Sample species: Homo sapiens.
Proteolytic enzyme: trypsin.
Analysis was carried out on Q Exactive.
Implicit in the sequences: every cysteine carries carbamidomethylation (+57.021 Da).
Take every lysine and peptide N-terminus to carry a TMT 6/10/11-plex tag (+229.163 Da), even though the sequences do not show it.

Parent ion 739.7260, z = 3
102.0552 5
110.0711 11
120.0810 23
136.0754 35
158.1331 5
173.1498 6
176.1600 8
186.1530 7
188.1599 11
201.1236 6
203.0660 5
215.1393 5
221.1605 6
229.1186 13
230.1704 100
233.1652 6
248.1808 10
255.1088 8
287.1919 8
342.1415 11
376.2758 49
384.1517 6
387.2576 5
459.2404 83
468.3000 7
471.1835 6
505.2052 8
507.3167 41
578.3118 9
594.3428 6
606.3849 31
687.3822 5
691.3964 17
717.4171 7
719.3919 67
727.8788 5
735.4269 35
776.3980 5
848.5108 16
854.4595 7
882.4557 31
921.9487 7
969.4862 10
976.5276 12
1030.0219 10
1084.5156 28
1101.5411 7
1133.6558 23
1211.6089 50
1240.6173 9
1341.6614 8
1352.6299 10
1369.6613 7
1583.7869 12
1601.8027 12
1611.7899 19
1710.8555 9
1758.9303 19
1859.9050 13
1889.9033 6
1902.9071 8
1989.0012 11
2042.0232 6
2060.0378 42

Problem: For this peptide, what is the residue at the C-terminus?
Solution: Lysine (K)

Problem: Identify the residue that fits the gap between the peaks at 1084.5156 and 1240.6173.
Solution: That is a gap of 156.1017, so it matches arginine (R) (residue mass 156.1011).

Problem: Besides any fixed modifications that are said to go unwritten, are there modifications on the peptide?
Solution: No, nothing to report.

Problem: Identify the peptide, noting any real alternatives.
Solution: {"GGDFLYSDREIEVMK": 0.99}

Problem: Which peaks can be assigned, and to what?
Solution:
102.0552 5 imm(E)
110.0711 11 ?
120.0810 23 imm(F)
136.0754 35 imm(Y)
158.1331 5 ?
173.1498 6 ?
176.1600 8 ?
186.1530 7 ?
188.1599 11 ?
201.1236 6 internal EV-CO
203.0660 5 internal SD
215.1393 5 ?
221.1605 6 ?
229.1186 13 internal EV
230.1704 100 whole tag
233.1652 6 ?
248.1808 10 ?
255.1088 8 ?
287.1919 8 b1
342.1415 11 ?
376.2758 49 y1
384.1517 6 ?
387.2576 5 ?
459.2404 83 b3
468.3000 7 ?
471.1835 6 ?
505.2052 8 ?
507.3167 41 y2
578.3118 9 ?
594.3428 6 ?
606.3849 31 y3
687.3822 5 ?
691.3964 17 a5
717.4171 7 y4-H2O
719.3919 67 b5
727.8788 5 ?
735.4269 35 y4
776.3980 5 ?
848.5108 16 y5
854.4595 7 a6
882.4557 31 b6
921.9487 7 ?
969.4862 10 b7
976.5276 12 ?
1030.0219 10 ?
1084.5156 28 b8
1101.5411 7 ?
1133.6558 23 y7
1211.6089 50 ?
1240.6173 9 b9
1341.6614 8 a10
1352.6299 10 b10-NH3
1369.6613 7 b10
1583.7869 12 a12
1601.8027 12 ?
1611.7899 19 b12
1710.8555 9 b13
1758.9303 19 y12
1859.9050 13 ?
1889.9033 6 ?
1902.9071 8 ?
1989.0012 11 ?
2042.0232 6 ?
2060.0378 42 ?

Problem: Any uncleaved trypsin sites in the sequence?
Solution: Number missed: 1, directly after R9.

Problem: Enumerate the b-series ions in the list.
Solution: b1, b3, b5, b6, b7, b8, b9, b10, b12 and b13.